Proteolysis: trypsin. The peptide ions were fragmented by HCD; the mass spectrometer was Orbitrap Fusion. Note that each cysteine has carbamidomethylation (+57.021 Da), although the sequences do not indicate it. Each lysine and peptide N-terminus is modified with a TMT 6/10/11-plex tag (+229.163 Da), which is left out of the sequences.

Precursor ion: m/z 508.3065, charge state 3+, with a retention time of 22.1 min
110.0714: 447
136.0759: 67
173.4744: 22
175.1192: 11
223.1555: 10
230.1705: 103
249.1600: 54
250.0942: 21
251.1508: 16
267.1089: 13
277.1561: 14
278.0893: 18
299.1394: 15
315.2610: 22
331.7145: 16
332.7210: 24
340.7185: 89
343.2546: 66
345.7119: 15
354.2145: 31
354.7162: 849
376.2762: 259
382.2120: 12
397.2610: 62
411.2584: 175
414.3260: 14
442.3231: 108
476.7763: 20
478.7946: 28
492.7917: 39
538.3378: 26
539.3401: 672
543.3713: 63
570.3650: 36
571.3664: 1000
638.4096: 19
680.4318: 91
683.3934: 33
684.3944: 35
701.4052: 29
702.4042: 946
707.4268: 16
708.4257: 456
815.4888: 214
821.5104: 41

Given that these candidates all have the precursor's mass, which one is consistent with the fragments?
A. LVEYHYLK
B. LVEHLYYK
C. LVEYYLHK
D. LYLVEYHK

The peptide is LVEHLYYK (B). Series b and y, matched ions: 5 for A, 13 for B, 5 for C and 2 for D.

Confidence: confident
Explained peaks:
| m/z | ion |
|---|---|
| 571.3664 | b3 |
| 702.4042 | y3 |
| 354.7162 | b4^2+ |
| 539.3401 | y2 |
| 708.4257 | b4 |
| 110.0714 | H immonium |
| 376.2762 | y1 |
| 815.4888 | y4 |
| 411.2584 | b5^2+ |
| 442.3231 | b2 |
| 230.1705 | tag ion |
| 680.4318 | a4 |
| 136.0759 | Y immonium |
| 343.2546 | b1 |
| 543.3713 | a3 |
| 249.1600 | internal LY-CO |
| 821.5104 | b5 |
| 492.7917 | b6^2+ |
| 684.3944 | y3-H2O |
| 315.2610 | a1 |
| 476.7763 | y5^2+ |
| 251.1508 | internal HL |
| 345.7119 | b4-H2O^2+ |
| 414.3260 | a2 |
| 277.1561 | internal LY |
| 267.1089 | internal EH |
| 223.1555 | internal HL-CO |